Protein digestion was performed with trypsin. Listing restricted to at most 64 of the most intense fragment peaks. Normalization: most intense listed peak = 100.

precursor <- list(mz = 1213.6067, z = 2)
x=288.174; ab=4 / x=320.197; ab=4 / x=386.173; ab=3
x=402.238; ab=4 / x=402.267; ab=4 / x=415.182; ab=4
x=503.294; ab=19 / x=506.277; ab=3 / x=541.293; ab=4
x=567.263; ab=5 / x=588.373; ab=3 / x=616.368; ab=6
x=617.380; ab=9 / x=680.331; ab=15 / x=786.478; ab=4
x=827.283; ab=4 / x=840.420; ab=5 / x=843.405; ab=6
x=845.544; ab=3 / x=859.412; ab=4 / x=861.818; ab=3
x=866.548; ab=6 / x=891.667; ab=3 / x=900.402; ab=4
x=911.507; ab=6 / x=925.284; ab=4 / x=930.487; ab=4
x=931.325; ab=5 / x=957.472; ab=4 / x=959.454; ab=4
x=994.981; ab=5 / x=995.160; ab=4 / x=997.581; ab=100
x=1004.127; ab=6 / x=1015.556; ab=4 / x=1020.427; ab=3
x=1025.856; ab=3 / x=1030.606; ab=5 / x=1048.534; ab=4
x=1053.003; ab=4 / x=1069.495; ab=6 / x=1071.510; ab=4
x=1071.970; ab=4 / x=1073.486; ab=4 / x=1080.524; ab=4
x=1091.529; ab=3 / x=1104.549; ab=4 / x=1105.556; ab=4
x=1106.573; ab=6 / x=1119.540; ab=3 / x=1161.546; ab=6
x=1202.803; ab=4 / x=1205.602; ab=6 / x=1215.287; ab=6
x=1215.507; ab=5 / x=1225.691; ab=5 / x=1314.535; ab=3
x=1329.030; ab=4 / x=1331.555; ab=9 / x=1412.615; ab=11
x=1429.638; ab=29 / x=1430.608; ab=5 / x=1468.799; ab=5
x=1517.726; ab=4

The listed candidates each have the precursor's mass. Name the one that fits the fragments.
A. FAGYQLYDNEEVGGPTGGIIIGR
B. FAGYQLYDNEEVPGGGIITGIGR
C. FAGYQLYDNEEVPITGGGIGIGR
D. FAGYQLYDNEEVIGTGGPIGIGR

B, namely FAGYQLYDNEEVPGGGIITGIGR. The b and y ions that match come to 10 for A, 13 for B, 10 for C and 10 for D.

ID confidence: secure, 99%
Peak identities: y4 (402.238) | y5 (503.294) | b5 (567.263) | y6 (616.368) | b6 (680.331) | y8 (786.478) | b7 (843.405) | y18^2 (930.487) | y11 (997.581) | y21^2 (1104.549) | y13 (1225.691) | b12-NH3 (1412.615) | b12 (1429.638) | y15 (1468.799)